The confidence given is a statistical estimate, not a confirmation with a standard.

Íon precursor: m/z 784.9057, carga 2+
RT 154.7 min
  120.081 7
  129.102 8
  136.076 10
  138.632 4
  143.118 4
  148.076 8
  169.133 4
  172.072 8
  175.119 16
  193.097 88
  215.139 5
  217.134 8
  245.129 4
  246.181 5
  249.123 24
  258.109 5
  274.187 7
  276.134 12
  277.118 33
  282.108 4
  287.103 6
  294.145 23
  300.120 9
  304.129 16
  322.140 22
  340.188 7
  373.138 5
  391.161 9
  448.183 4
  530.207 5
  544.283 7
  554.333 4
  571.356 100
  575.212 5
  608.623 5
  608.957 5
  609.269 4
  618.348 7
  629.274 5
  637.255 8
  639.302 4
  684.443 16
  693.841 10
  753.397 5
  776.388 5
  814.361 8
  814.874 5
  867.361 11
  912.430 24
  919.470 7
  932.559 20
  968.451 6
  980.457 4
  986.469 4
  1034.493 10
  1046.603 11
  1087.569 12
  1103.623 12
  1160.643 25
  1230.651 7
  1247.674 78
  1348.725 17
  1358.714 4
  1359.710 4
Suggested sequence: (cam)-YTSGGNFTIPTVVR (80%)
Fragment matches:
ion	m/z
y1	175.12
y2	274.19
y5	571.36
y6	684.44
y8	932.56
y9	1046.60
y10	1103.62
y11	1160.64
y12	1247.67
y13	1348.73
b2	322.14
b6	637.26
y5-NH3	554.33
y12-NH3	1230.65
b2-H2O	304.13
b3-H2O	391.16
b4-H2O	448.18
b8-H2O	867.36
b9-H2O	980.46
a1	193.10
a2	294.15
p-NH3^2	776.39
internal GN	172.07
internal TI	215.14
internal FT	249.12
imm F	120.08
imm Y	136.08

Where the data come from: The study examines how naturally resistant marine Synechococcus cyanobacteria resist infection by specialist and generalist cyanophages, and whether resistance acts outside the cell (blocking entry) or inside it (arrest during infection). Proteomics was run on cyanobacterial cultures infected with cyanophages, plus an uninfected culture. Conditions of this sample: organism: Synechococcus; treatment: cyanophage infection. The enzyme used for digestion was trypsin. MS instrument: Q Exactive | fragmentation: HCD.